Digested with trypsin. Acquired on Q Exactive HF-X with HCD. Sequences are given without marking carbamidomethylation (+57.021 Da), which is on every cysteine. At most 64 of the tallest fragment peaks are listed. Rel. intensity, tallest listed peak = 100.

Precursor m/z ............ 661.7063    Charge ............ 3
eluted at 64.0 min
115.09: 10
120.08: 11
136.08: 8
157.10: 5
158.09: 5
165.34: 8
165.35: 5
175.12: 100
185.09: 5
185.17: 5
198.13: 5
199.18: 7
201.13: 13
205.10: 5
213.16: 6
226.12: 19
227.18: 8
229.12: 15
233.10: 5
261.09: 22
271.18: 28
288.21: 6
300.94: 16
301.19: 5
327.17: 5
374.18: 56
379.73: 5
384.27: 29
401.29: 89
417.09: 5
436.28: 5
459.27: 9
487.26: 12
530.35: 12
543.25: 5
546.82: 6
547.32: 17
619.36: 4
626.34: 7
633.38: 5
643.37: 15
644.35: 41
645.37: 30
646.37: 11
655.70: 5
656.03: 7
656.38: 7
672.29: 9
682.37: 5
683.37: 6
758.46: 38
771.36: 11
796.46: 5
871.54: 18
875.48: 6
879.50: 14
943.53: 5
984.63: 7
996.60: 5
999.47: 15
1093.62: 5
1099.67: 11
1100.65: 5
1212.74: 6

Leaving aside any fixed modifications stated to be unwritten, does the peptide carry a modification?
Negative.

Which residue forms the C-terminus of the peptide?
Arginine [R].

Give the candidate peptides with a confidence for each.
PQTTDEVLDLLLDINKR
Confidence in the match: high

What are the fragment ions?
158.09 [y1-NH3], 175.12 [y1], 198.13 [a2], 226.12 [b2], 327.17 [b3], 379.73 [y6²⁺], 436.28 [y7²⁺], 530.35 [y4], 543.25 [b5], 645.37 [y5], 655.70 [p-H2O³⁺], 656.03 [p-NH3³⁺], 672.29 [b6], 758.46 [y6], 771.36 [b7], 871.54 [y7], 879.50 [y15²⁺], 943.53 [y16²⁺], 984.63 [y8], 999.47 [b9], 1099.67 [y9], 1212.74 [y10]

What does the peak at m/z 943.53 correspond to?
m/z: 943.53 | Ion: y16²⁺ | Description: the last 16 residues (QTTDEVLDLLLDINKR), charge 2+

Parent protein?
Methionine ABC transporter ATP-binding protein (CKN69_05625, A0A2R8A2X3, Carnobacterium divergens), residues 173 to 189; it is shared, with other genes numbering 1.

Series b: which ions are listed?
b2, b3, b5, b6, b7 and b9.